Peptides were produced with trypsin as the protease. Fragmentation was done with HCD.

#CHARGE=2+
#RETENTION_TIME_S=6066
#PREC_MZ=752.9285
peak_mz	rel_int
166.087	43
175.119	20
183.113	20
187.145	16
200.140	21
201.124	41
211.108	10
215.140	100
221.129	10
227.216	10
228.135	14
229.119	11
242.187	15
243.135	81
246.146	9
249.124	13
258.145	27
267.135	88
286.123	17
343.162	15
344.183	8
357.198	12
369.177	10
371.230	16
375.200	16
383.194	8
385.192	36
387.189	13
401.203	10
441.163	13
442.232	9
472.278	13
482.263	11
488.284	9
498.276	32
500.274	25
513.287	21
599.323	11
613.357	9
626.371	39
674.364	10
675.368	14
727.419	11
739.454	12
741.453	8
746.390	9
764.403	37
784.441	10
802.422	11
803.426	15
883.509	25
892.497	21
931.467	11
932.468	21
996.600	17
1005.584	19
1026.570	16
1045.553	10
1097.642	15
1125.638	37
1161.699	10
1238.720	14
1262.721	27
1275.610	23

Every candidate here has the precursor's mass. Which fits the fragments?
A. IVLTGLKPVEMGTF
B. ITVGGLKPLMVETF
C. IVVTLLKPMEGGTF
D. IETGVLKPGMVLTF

D
b and y ions that find a matching peak: 3 for A, 5 for B, 3 for C and 16 for D.

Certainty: 0.99
Peak assignments: 166.087 is y1 | 215.140 is a2 | 242.187 is int LK | 243.135 is b2 | 249.124 is y2-H2O | 258.145 is int TGV | 267.135 is y2 | 286.123 is int PGM | 344.183 is b3 | 371.230 is b7++ | 383.194 is b4-H2O | 385.192 is int PGMV | 387.189 is int ETGV | 401.203 is b4 | 472.278 is a5 | 482.263 is b5-H2O | 498.276 is int PGMVL | 500.274 is b5 | 599.323 is int PGMVLT | 613.357 is b6 | 741.453 is b7 | 746.390 is y7-H2O | 764.403 is y7 | 892.497 is y8 | 1005.584 is y9 | 1026.570 is b10 | 1097.642 is a11 | 1125.638 is b11 | 1238.720 is b12 | 1262.721 is y12